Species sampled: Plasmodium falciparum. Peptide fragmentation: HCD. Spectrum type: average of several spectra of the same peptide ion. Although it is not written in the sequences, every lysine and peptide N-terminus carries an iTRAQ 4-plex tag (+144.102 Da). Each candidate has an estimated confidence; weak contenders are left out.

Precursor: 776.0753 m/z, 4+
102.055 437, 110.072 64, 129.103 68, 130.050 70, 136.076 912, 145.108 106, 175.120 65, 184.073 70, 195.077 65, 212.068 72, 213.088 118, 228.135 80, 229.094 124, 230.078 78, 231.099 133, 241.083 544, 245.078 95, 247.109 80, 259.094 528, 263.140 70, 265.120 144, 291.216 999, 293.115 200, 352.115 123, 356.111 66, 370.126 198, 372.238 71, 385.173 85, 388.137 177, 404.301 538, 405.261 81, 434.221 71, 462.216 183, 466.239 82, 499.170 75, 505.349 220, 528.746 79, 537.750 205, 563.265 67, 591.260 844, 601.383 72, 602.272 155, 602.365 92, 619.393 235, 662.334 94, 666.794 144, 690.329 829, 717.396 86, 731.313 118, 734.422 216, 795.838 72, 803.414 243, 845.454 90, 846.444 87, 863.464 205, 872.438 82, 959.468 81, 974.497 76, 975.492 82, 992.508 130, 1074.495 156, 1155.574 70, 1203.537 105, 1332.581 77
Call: EGMEVLS(+79.97)SDEEEEEEYEEDNTLK (confidence 50%); else EGMEVLSS(+79.97)DEEEEEEYEEDNTLK (confidence 45%)
Annotated peaks under the best match:
ion	m/z
immonium E	102.06
immonium Y	136.08
whole tag	145.11
int(DN)	230.08
int(EE-CO)	231.10
int(EE-H2O)	241.08
int(DE)	245.08
int(EE)	259.09
int(EY-CO)	265.12
y1	291.22
int(EY)	293.12
int(EEE-H2O)	370.13
int(EEE)	388.14
y2	404.30
a3	434.22
b3	462.22
y3	505.35
a4	563.27
b4	591.26
y4-H2O	601.38
y4-NH3	602.37
y4	619.39
a5	662.33
b5	690.33
y5-NH3	717.40
y5	734.42
b6	803.41
y6-H2O	845.45
y6-NH3	846.44
y6	863.46
b7-H3PO4	872.44
b8-H3PO4	959.47
y7-H2O	974.50
y7-H2O M+1	975.49
y7	992.51
b9-H3PO4	1074.50
y8	1155.57
b10-H3PO4	1203.54
b11-H3PO4	1332.58